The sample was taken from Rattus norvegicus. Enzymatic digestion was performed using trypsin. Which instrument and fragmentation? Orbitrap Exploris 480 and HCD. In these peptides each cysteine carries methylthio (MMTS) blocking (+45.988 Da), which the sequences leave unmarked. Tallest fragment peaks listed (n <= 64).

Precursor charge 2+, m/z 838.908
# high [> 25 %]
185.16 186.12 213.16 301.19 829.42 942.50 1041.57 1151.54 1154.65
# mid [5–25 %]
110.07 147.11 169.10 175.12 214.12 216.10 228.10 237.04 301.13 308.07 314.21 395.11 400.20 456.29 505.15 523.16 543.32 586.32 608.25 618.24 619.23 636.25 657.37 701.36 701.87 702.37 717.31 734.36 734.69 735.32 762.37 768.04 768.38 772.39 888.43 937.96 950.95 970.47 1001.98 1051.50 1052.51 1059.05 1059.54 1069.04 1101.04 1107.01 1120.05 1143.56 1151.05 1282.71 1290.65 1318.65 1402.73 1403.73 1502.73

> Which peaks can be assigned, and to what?
- 169.10: internal PA
- 175.12: y1
- 185.16: internal LV-CO
- 213.16: internal LV
- 216.10: internal SQ
- 237.04: b2
- 308.07: b3
- 395.11: b4
- 456.29: y4
- 505.15: b5-H2O
- 523.16: b5
- 543.32: y5
- 608.25: a6
- 618.24: b6-H2O
- 636.25: b6
- 657.37: y6
- 717.31: b7-H2O
- 735.32: b7
- 772.39: y7
- 829.42: y8
- 942.50: y9
- 1041.57: y10
- 1154.65: y11
- 1282.71: y12

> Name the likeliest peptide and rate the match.
1. SCASQLVLGDNSPALR	0.99